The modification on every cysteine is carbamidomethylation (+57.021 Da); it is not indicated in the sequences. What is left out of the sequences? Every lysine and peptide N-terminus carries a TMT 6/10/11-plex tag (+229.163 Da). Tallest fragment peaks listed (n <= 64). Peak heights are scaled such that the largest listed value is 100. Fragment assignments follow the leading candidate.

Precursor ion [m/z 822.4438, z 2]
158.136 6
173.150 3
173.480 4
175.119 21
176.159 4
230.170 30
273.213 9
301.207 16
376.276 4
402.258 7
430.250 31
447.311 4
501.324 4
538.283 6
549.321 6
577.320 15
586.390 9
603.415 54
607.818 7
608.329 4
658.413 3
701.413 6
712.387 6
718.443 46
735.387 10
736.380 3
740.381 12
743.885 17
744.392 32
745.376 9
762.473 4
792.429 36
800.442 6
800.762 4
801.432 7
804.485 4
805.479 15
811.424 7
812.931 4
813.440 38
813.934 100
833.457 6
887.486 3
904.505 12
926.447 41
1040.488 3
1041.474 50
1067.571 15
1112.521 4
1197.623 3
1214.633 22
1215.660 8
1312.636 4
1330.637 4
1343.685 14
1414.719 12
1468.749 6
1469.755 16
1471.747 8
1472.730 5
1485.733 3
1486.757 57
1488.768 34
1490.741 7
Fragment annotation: 175.119 y1+; 603.415 y3+; 718.443 y4+; 833.457 y5+; 904.505 y6+; 1067.571 y7+; 1214.633 y8+; 607.818 y8++; 1343.685 y9+; 301.207 b1+; 430.250 b2+; 577.320 b3+; 740.381 b4+; 811.424 b5+; 926.447 b6+; 1041.474 b7+; 1112.521 b8+; 1469.755 b9+; 735.387 b9++; 586.390 y3-NH3+; 701.413 y4-NH3+; 887.486 y6-NH3+; 1197.623 y8-NH3+; 273.213 a1+; 402.258 a2+; 549.321 a3+; 712.387 a4+; 813.440 parent-H2O++; 813.934 parent-NH3++; 230.170 intact tag
Call: AEFYADDAKR (0.99)
Error: +0.6 ppm
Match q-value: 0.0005
Observed mass: 1642.873 Da
Order not shown by the fragments: none

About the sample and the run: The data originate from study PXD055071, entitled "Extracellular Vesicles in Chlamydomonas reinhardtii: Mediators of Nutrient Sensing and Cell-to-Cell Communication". The biological source of the sample is Chlamydomonas reinhardtii. Experimental condition: material: extracellular vesicles from culture medium. Proteolysis: trypsin. The instrument in this experiment was Orbitrap Fusion; ions were fragmented by HCD.